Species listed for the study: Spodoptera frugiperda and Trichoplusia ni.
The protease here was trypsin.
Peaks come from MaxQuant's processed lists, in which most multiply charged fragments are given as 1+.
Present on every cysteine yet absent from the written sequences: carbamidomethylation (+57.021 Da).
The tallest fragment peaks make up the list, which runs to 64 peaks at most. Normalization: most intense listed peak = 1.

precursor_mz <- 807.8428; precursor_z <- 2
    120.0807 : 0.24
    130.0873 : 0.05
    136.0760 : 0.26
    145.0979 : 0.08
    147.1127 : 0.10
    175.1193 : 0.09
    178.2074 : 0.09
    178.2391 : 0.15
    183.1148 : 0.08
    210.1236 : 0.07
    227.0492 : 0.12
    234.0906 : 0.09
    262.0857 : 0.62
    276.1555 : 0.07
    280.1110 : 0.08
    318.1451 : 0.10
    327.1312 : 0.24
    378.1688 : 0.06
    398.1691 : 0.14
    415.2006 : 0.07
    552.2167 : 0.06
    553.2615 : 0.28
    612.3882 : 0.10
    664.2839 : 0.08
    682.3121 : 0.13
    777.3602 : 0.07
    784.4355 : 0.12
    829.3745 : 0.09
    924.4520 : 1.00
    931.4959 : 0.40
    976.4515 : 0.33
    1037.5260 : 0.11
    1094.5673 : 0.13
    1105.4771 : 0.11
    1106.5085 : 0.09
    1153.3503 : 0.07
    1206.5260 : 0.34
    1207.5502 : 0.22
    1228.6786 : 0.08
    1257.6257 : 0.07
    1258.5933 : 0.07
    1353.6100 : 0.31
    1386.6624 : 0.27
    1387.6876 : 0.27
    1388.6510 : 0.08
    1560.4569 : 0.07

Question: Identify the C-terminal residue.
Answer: K, lysine.

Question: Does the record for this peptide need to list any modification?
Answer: No modifications to list.

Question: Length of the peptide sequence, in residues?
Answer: Peptide length = 12 residues.

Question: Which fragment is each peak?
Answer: [(147.1127, "y1 +K"), (276.1555, "y2 +E"), (553.2615, "y4 +NY"), (682.3121, "y5 +E"), (829.3745, "y6 +F"), (976.4515, "y7 +F"), (1105.4771, "y8 +E"), (1206.5260, "y9 +T"), (1353.6100, "y10 +F"), (262.0857, "b2 +TC"), (130.0873, "y1-NH3"), (664.2839, "y5-H2O"), (234.0906, "a2"), (378.1688, "internal FTE"), (120.0807, "imm(F)"), (136.0760, "imm(Y)")]

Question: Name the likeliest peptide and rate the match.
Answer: TCFTEFFENYEK (near certain)

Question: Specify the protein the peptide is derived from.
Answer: Serine hydrolase-like protein 2 (LOC113492368, A0A7E5VBN5, Trichoplusia ni), residues 145 to 156.

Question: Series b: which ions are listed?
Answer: b2.